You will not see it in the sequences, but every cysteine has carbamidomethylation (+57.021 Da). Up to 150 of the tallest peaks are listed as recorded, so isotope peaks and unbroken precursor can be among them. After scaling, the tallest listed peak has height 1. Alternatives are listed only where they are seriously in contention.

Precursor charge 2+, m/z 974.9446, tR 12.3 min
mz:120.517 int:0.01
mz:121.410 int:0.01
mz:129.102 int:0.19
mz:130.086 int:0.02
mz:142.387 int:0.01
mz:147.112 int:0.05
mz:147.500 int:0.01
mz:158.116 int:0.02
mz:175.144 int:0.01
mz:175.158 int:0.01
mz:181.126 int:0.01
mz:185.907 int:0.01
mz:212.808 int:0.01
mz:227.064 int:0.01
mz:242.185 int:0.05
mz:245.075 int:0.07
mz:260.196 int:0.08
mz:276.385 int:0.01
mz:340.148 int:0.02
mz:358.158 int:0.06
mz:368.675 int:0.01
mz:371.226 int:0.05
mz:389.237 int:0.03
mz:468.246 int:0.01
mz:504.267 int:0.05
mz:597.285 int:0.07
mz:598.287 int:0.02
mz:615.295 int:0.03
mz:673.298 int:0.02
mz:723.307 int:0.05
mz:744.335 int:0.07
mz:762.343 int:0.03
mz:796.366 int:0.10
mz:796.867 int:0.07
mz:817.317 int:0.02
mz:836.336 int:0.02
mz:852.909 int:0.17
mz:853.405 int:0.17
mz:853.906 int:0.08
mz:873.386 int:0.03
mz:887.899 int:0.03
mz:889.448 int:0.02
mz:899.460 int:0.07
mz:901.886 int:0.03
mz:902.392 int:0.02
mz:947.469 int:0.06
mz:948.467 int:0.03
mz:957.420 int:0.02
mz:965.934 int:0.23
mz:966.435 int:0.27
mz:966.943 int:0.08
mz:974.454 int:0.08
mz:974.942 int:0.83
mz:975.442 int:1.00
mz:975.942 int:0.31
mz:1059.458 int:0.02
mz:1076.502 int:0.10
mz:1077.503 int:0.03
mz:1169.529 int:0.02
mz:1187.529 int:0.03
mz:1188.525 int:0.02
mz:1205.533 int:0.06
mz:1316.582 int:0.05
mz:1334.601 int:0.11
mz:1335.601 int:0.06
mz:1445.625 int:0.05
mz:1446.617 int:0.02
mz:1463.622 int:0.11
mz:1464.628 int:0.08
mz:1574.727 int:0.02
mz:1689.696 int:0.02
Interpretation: EDLKEEEEGKEEDEIK
How sure: 99%
Modified residues: none
Theoretical neutral mass: 1947.8797 Da
Precursor error: -2.6 ppm
Protein match: High mobility group nucleosome-binding domain-containing protein 5 (HMGN5, P82970)
Protein's organism: Homo sapiens
Matched peaks:
129.102  y1-H2O+
130.086  y1-NH3+
147.112  y1+
227.064  b2-H2O+
242.185  y2-H2O+
245.075  b2+
260.196  y2+
340.148  b3-H2O+
358.158  b3+
371.226  y3-H2O+
389.237  y3+
468.246  b4-H2O+
504.267  y4+
597.285  b5-H2O+
598.287  b5-H2O+ isotope
615.295  b5+
723.307  b12++
744.335  b6+
762.343  y6+
796.366  y13++
796.867  y13++ isotope
836.336  b14-H2O++
852.909  y14++
853.405  y14++ isotope
853.906  y14++ 2nd isotope
873.386  b7+
901.886  b15++
902.392  b15++ isotope
947.469  y8+
948.467  y8+ isotope
965.934  precursor-H2O++
966.435  precursor-H2O++ isotope
966.943  precursor-H2O++ 2nd isotope
974.942  precursor++
975.442  precursor++ isotope
975.942  precursor++ 2nd isotope
1059.458  b9+
1076.502  y9+
1077.503  y9+ isotope
1169.529  b10-H2O+
1187.529  b10+
1188.525  b10+ isotope
1205.533  y10+
1316.582  b11+
1334.601  y11+
1335.601  y11+ isotope
1445.625  b12+
1446.617  b12+ isotope
1463.622  y12+
1464.628  y12+ isotope
1574.727  y13-NH3+
1689.696  b14+

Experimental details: organism=Homo sapiens. Sample conditions: run type: fraction series; strain: HEK293; material: cells; dose: 1 mg peptide; fraction: 01. Digestion was done with trypsin. Fragment ions were generated by HCD.